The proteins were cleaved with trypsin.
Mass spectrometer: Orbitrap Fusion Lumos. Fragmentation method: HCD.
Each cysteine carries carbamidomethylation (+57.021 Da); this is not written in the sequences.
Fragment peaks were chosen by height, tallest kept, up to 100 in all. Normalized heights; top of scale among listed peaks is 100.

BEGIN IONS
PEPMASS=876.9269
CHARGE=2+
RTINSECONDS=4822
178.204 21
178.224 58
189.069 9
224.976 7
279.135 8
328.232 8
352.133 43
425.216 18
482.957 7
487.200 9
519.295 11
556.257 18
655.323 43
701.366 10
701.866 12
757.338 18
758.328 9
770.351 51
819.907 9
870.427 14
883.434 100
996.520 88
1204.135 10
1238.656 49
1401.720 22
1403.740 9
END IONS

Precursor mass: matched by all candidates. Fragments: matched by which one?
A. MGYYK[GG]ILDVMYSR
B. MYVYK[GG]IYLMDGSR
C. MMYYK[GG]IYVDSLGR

MGYYK[GG]ILDVMYSR, choice A. Totals of matched b and y ions: 13 for A, 0 for B and 0 for C.

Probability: 0.99
Labelled peaks:
- 425.216: y3
- 556.257: y4
- 655.323: y5
- 770.351: y6
- 883.434: y7
- 996.520: y8
- 1238.656: y9
- 1401.720: y10
- 701.366: y10(2+)
- 189.069: b2
- 352.133: b3
- 757.338: b5
- 870.427: b6
- 519.295: internal YK[GG]I
- 701.866: y10(2+)+i